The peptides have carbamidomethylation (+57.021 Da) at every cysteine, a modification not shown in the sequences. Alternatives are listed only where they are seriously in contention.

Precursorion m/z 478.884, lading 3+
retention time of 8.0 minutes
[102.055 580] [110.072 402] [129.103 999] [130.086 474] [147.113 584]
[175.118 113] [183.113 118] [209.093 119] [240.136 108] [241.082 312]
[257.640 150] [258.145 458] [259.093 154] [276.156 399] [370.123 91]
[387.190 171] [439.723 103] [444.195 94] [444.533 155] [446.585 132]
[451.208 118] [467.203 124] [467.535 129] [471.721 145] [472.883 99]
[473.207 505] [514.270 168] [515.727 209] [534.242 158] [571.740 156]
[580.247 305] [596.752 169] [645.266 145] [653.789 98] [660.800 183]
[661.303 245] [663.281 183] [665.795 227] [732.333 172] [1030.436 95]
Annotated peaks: 129.103 y1-H2O | 147.113 y1 | 102.055 immonium E | 473.207 p-NH3^3 | 130.086 y1-NH3 | 258.145 y2-H2O | 276.156 y2 | 241.082 int. EE-H2O | 580.247 b9^2 | 661.303 y10^2+i | 515.727 b8^2 | 660.800 y10^2 | 663.281 y5 | 387.190 y3-H2O | 596.752 y9^2 | 514.270 b4 | 534.242 y4 | 571.740 b9-NH3^2 | 259.093 int. EE | 257.640 b4^2 | 645.266 y5-H2O | 451.208 b7^2 | 472.883 p-H2O^3 | 1030.436 b8
Peptide: NKRDEEEEEEK (confident, 99%)
Formula: C56H91N17O27; Theoretical neutral mass: 1433.6270 Da; Intensity explained: 75%; Cleavages seen: 8 of 10; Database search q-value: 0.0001; Protein match: Calnexin (Canx, P35564); Organism: Mus musculus; Order not fixed by the main ion series: R3-D4

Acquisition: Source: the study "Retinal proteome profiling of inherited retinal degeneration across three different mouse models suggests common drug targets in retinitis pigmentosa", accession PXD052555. In terms of species, the sample is from Mus musculus. The proteins were cleaved with trypsin. Mass spectrometer: Q Exactive. Fragmentation method: HCD.